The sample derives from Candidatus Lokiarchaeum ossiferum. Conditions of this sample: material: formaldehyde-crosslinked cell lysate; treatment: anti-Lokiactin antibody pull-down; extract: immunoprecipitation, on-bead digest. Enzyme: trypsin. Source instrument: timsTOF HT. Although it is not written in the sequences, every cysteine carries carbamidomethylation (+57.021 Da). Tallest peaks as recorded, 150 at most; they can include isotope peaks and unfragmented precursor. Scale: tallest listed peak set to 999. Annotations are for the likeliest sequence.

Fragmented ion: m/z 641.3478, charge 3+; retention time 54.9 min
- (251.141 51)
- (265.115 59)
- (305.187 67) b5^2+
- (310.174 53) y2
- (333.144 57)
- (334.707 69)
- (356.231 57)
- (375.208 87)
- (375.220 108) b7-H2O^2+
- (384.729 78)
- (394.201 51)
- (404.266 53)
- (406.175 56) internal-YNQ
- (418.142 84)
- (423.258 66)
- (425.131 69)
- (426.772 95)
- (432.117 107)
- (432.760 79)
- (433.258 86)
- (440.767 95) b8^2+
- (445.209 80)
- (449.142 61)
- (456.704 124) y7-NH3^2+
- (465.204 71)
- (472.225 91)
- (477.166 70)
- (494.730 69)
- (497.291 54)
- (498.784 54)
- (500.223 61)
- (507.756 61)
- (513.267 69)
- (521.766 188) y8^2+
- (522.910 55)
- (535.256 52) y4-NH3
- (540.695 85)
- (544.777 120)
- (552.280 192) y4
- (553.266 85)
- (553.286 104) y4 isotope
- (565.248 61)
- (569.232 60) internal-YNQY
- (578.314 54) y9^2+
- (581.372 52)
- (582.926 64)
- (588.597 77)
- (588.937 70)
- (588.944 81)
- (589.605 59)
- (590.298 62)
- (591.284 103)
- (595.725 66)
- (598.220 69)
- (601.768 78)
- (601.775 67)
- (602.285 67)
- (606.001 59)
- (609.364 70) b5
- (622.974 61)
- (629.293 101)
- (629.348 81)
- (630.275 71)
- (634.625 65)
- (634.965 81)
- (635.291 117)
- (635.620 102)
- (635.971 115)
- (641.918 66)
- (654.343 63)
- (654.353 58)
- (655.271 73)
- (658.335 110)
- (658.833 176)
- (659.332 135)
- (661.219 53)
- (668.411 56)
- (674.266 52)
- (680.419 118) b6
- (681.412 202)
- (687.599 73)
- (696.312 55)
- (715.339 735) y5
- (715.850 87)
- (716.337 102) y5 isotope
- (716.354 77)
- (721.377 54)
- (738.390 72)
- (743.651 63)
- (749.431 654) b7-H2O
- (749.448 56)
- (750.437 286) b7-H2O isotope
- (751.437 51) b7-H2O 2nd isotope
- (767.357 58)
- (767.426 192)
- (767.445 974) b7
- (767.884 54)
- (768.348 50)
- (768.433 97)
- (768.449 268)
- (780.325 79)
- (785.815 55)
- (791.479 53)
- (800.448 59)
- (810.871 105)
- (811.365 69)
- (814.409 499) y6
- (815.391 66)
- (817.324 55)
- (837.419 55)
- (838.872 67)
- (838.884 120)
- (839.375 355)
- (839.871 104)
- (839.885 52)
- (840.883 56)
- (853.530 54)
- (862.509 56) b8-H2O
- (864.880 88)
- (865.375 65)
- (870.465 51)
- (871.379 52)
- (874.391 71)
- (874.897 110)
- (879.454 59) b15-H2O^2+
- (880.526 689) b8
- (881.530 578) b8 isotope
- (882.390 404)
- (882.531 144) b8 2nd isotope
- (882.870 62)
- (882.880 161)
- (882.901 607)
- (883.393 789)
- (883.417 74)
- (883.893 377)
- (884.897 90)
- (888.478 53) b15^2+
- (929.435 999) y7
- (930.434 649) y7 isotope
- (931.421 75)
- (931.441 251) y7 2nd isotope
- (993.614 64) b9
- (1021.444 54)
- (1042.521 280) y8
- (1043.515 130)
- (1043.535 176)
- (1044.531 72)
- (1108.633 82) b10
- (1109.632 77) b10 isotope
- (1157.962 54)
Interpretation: IREPIASIIDVYNQYK (almost certain)
Modified residues: none | Calculated monoisotopic mass: 1921.0309 Da | Share of listed intensity explained: 43% | Backbone bonds with an ion: 10 of 15 | Source protein: Bifunctional NAD(P)H-hydrate repair enzyme (nnrE, A0ABY6HX01) | Protein positions: 149-164 | Stretches of unproven order: I1-I5, N13-Q14